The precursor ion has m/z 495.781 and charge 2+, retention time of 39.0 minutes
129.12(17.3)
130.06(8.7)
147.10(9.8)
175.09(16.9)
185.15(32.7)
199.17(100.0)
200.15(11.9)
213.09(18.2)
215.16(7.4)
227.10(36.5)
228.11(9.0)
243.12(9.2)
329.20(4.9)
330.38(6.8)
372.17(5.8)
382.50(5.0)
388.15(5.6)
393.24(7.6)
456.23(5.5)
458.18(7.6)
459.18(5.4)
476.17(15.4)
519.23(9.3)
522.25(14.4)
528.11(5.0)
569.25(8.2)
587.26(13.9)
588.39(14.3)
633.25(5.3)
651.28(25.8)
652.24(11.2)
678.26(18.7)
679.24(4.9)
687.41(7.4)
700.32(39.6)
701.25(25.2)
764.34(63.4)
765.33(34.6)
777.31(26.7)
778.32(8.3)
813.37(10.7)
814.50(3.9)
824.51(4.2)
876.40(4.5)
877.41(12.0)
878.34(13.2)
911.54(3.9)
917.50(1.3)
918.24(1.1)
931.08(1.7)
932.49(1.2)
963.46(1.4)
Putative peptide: LLLEEM[Oxidation]VK
Confidence: 0.99
From protein: acetyl-CoA carboxylase (LOC108715603, A0A1L8HZX3)
Residues: 2301-2308
Species: Xenopus laevis
Precursor neutral mass: 989.547 Da
Residues the ladder does not order: M6-V7
Annotated peaks: y1-H2O (129.12); y1 (147.10); a2 (199.17); b2 (227.10); y3 (393.24); y4 (522.25); y5-H2O (633.25); y5 (651.28); y5 isotope (652.24); y6 (764.34); y6 isotope (765.33); y7 (877.41)

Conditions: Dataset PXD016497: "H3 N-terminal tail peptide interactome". Source species: Xenopus laevis. Proteolytic enzyme: trypsin. Recorded with HCD fragmentation (instrument: Orbitrap Fusion). MS2 resolution: low (0.5 m/z tolerance).